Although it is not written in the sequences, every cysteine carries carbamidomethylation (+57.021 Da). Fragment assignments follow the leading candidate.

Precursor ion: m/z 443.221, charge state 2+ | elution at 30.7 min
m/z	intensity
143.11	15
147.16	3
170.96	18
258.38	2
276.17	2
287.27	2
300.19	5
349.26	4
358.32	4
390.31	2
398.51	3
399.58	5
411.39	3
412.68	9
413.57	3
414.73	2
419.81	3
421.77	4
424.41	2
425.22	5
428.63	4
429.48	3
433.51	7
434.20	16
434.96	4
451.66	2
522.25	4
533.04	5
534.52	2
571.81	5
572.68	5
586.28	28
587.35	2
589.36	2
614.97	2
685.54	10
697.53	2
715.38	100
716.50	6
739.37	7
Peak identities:
147.16	y1
276.17	y2
586.28	y4
715.38	y5
358.32	y5(2+)
170.96	b2
300.19	b3
739.37	b6
143.11	a2
434.20	prec-18(2+)
587.35	y4 iso1
716.50	y5 iso1
ID: GLEFYEK
Estimated probability: 95%
Mods: none
Formula: C42H60N8O13
Theoretical neutral mass: 884.4280 Da
Explained intensity: 67%
Bond coverage: 4 of 6
Observed mass: 884.427 Da
Order not shown by the fragments: G1-L2, F4-Y5

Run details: Sampled organism(s): Verticillium longisporum. Supernatant proteins precipitated with TCA/acetone, separated by 12% SDS-PAGE, lanes cut into ten slices, in-gel trypsin digestion; C18 PepMap nano-LC with LTQ Velos Pro MS/MS; Proteome Discoverer Sequest/Mascot search, spectral counting. Sample details: strain: Vl43; material: culture supernatant (exoproteome); medium: simulated xylem medium; time: 4 days in test medium after 4 days pre-culture. The protein sample was treated with trypsin for digestion. Acquisition details: instrument LTQ Orbitrap Velos, fragmentation CID. Fragment m/z values are accurate only to about 0.5.